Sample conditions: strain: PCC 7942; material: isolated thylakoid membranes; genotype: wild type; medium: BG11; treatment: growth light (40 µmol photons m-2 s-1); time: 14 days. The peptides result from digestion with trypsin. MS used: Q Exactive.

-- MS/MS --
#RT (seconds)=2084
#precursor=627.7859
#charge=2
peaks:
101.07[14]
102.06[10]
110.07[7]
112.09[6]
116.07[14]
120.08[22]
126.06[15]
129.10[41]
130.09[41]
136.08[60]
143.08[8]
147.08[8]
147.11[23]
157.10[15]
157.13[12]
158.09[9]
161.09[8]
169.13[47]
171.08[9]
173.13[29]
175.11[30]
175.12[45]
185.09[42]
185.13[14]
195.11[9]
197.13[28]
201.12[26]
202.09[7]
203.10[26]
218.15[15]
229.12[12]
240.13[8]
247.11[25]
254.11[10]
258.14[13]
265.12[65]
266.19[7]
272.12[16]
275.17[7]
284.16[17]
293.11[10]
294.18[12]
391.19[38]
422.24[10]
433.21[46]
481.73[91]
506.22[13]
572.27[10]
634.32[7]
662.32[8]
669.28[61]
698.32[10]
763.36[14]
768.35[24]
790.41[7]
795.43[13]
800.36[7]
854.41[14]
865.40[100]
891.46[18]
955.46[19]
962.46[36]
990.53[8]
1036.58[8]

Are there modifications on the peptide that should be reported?
No, none.

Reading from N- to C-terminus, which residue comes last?
Arginine [R].

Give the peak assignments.
175.12 [y1 +R]; 391.19 [y3 +SE]; 506.22 [y4 +D]; 669.28 [y5 +Y]; 768.35 [y6 +V]; 865.40 [y7 +P]; 433.21 [y7++]; 962.46 [y8 +P]; 481.73 [y8++]; 293.11 [b2 +EY]; 158.09 [y1-NH3]; 102.06 [a1]; 265.12 [a2]; 169.13 [internal-PV-CO]; 195.11 [internal-PP]; 197.13 [internal-PV]; 294.18 [internal-PPV]; 572.27 [internal-PPVYD]; 112.09 [immonium R-NH3]; 136.08 [immonium Y]

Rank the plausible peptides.
#1 EYPPVYDSER, probability 99%